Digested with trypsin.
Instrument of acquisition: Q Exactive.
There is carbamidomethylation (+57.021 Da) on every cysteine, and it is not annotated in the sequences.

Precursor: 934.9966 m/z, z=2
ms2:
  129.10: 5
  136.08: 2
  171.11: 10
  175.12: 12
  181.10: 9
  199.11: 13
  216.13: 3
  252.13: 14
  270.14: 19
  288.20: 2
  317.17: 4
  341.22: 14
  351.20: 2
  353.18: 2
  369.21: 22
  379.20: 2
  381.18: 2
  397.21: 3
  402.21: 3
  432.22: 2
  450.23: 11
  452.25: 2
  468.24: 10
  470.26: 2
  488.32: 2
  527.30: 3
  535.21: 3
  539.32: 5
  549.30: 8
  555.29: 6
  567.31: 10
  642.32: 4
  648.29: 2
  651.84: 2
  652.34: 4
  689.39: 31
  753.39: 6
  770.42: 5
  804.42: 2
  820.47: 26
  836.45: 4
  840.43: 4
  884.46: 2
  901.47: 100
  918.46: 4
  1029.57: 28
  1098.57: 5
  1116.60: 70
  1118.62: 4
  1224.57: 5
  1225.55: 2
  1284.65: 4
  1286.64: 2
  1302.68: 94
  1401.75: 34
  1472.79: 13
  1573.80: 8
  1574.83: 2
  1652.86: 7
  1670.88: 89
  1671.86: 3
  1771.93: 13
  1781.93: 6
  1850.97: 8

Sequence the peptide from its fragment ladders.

For the precursor at m/z 934.9966 in charge state 2+, the neutral mass is 1867.979 Da.

The y-ion series, read from the C-terminus, with a start of 19.018 (water plus a proton):
y1 175.12: +156.10 = R
y2 288.20: +113.08 = L/I
y4 488.32: +200.12 = maybe L/I + S, or T + V; order not shown
y6 689.39: +201.07 = maybe N + S; order not shown
y7 804.42: +115.03 = D
y8 901.47: +97.05 = P
y9 1029.57: +128.10 = K
y10 1116.60: +87.03 = S
y11 1302.68: +186.08 = W
y12 1401.75: +99.07 = V
y13 1472.79: +71.04 = A
y15 1670.88: +198.09 = maybe P + T; order not shown
y16 1771.93: +101.05 = T
From the last y ion to the whole peptide (MH+): 97.06 = P

b ions read from the N-terminal end; the starting point is a proton (1.007):
b2 199.11: +198.10 = maybe P + T; order not shown
b4 397.21: +198.10 = maybe P + T; order not shown
b5 468.24: +71.03 = A
b6 567.31: +99.07 = V
b7 753.39: +186.08 = W
b8 840.43: +87.04 = S

Reading, N- to C-terminus: PT[198.10]AVWSKPD[201.07][200.12]LR (unresolved stretches are given as masses). Any L could be I.

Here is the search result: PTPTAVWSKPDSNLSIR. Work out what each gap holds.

Gap 198.10 -> PT (198.100)
Gap 201.07 -> SN (201.075)
Gap 200.12 -> LS (200.116)
Peptide mass: 1867.979 Da (calculated).

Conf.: 0.99
Peak labels: 171.11 = a2, 175.12 = y1, 181.10 = b2-H2O, 199.11 = b2, 216.13 = int. SK, 252.13 = int. PTA-H2O, 270.14 = int. PTA, 288.20 = y2, 369.21 = a4, 379.20 = b4-H2O, 397.21 = b4, 402.21 = int. WSK, 450.23 = b5-H2O, 468.24 = b5, 488.32 = y4, 539.32 = a6, 549.30 = b6-H2O, 555.29 = int. PTAVW, 567.31 = b6, 642.32 = int. PTAVWS, 651.84 = y11^2, 689.39 = y6, 753.39 = b7, 804.42 = y7, 840.43 = b8, 901.47 = y8, 1029.57 = y9, 1116.60 = y10, 1302.68 = y11, 1401.75 = y12, 1472.79 = y13, 1652.86 = y15-H2O, 1670.88 = y15, 1771.93 = y16